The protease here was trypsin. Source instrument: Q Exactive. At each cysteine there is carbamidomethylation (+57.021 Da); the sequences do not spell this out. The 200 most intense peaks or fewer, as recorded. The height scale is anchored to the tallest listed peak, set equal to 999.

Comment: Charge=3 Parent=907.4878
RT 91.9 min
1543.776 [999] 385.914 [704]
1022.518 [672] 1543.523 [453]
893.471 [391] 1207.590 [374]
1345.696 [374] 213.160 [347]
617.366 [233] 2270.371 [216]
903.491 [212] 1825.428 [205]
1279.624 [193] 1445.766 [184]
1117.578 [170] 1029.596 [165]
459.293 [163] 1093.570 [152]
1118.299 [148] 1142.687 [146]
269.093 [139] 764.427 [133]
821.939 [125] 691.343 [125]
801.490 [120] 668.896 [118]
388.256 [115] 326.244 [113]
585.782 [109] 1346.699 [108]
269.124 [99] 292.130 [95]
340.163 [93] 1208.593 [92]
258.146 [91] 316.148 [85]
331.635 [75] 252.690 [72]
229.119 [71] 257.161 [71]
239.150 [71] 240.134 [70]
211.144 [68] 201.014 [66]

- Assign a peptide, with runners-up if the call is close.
    VLLYQALLDIQTAANAEEFSAALQK - 99%

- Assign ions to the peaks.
  b2+ at 213.160; y2-H2O+ at 257.161; y2-NH3+ at 258.146; b3+ at 326.244; y3+ at 388.256; y4+ at 459.293; b5+ at 617.366; y7+ at 764.427; b7+ at 801.490; y8+ at 893.471; y9+ at 1022.518; b9+ at 1029.596; b10+ at 1142.687; y11+ at 1207.590; y11+ M+1 at 1208.593

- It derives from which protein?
  SPOR domain-containing protein (FUT82_05895, A0AAE6ISK4, Treponema phagedenis), residues 137 to 161; number of other genes with the same peptide: 1.

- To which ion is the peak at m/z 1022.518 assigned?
  m/z 1022.518 corresponds to y9+, i.e. the last 9 residues (EEFSAALQK), charge 1+.